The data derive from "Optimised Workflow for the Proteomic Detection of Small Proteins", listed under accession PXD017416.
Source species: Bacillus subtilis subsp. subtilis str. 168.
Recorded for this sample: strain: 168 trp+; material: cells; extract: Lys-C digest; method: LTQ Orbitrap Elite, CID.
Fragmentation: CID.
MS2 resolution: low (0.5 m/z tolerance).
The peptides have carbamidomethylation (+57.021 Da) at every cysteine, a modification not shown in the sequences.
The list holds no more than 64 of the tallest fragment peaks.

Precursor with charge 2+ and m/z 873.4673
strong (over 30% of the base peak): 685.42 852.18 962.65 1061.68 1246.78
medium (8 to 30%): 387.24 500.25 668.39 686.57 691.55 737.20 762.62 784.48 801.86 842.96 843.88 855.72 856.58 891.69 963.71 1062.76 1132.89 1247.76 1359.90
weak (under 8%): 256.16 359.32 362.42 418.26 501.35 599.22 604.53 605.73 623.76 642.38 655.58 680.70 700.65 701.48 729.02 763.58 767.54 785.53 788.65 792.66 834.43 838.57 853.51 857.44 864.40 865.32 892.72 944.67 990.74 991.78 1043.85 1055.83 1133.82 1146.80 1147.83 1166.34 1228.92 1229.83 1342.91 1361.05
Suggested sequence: [Carbamyl]-TELINAVAEASELSKK [90%]
Mods: carbamylation on the N-terminus | Elemental formula: C74H128N20O28 | Monoisotopic mass: 1744.9207 Da | Error: -0.4 ppm | Intensity explained: 72% | Bond coverage: 12 of 15 | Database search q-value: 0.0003 | Protein: DNA-binding protein HU 1 (hbs, P08821) | Protein positions: 4-19 | Neutral mass: 1744.920 Da
Peak identities:
m/z 685.42: b6
m/z 962.65: y9
m/z 1246.78: y12
m/z 1061.68: y10
m/z 387.24: b3
m/z 891.69: y8
m/z 1132.89: y11
m/z 1247.76: y12 isotope
m/z 1062.76: y10 isotope
m/z 762.62: y7
m/z 500.25: b4
m/z 963.71: y9 isotope
m/z 801.86: y15^2
m/z 1359.90: y13
m/z 686.57: b6 isotope
m/z 855.72: b8
m/z 691.55: y6
m/z 784.48: b7
m/z 668.39: b6-NH3
m/z 737.20: y14^2
m/z 856.58: b8 isotope
m/z 1133.82: y11 isotope
m/z 838.57: b8-NH3
m/z 1229.83: y12-NH3
m/z 1361.05: y13 isotope
m/z 256.16: b2-H2O
m/z 1055.83: b10
m/z 359.32: a3
m/z 501.35: b4 isotope
m/z 944.67: y9-H2O
m/z 763.58: y7 isotope
m/z 362.42: y3
m/z 892.72: y8 isotope
m/z 785.53: b7 isotope
m/z 767.54: b7-NH3
m/z 680.70: y13^2
m/z 1228.92: y12-H2O
m/z 1342.91: y13-NH3
m/z 604.53: y5